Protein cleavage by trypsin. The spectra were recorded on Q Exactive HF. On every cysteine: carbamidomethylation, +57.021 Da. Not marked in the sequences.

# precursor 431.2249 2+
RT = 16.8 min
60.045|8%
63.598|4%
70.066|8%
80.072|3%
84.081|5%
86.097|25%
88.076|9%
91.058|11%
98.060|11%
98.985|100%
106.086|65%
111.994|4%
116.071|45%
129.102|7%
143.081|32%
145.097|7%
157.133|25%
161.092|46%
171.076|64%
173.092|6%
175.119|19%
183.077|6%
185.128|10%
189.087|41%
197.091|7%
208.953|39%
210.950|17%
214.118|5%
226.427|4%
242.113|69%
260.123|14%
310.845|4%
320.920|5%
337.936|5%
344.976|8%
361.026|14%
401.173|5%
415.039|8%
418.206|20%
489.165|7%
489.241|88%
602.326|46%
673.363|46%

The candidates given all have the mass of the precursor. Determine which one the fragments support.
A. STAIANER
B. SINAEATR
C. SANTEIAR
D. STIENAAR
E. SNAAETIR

Answer A: STAIANER.

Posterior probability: 0.99
What each peak is: 60.045 (a(1)) | 86.097 (imm(L/I)) | 145.097 (int(TA-CO)) | 157.133 (int(AI-CO)) | 161.092 (a(2)) | 171.076 (b(2)-H2O) | 173.092 (int(TA)) | 175.119 (y(1)) | 185.128 (int(AI)) | 189.087 (b(2)) | 242.113 (b(3)-H2O) | 260.123 (b(3)) | 418.206 (y(3)) | 489.241 (y(4)) | 602.326 (y(5)) | 673.363 (y(6))